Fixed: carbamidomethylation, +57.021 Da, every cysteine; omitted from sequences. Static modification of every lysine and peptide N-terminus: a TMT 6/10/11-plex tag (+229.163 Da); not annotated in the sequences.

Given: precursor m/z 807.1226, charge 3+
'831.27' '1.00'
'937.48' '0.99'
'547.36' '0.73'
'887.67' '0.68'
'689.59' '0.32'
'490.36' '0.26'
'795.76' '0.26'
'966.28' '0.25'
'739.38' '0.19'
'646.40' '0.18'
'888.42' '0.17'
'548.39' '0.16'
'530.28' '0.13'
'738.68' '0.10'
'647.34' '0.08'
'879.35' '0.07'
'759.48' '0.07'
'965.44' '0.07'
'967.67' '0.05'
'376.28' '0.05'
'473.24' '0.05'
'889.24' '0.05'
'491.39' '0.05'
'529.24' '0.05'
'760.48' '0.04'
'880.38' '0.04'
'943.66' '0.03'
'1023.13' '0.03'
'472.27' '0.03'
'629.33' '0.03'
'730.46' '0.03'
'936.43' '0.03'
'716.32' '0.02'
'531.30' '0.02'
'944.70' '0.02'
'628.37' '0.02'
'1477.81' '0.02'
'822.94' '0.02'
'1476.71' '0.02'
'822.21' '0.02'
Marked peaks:
mz,ion
376.28,y1
473.24,y2-NH3
490.36,y2
491.39,y2 M+1
529.24,y3-H2O
530.28,y3-NH3
531.30,y3-NH3 M+1
547.36,y3
548.39,y3 M+1
628.37,y4-H2O
629.33,y4-NH3
646.40,y4
647.34,y4 M+1
689.59,b10^2
716.32,b4
738.68,b11^2
759.48,y5
760.48,y5 M+1
795.76,b12^2
831.27,b13^2
879.35,b5
880.38,b5 M+1
887.67,b14^2
937.48,b15^2
943.66,y7
944.70,y7 M+1
965.44,b16^2
1476.71,b11
1477.81,b11 M+1
Call: DLEEYSPSNLVIALVGNK
Estimated probability: 0.99
Lower-ranked matches: none
Modified residues: only the fixed ones
Monoisotopic mass: 2418.3412 Da
Precursor error: +2.0 ppm
Intensity explained: 87%
Bonds covered: 10 of 17
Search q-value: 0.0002
Protein: Ras-related protein Rab-2B (PAPYR_5833, A0ABQ8UGR3)
Species: Paratrimastix pyriformis
Precursor neutral mass: 2418.346 Da
Order not shown by the fragments: D1-E4, S6-L10

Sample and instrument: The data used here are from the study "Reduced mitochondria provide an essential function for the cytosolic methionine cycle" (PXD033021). Organism(s): Paratrimastix pyriformis. The peptides come from proteins digested with trypsin. How were the spectra acquired? On Orbitrap Fusion, using CID. Fragments were measured at unit resolution, so match them within 0.5 m/z.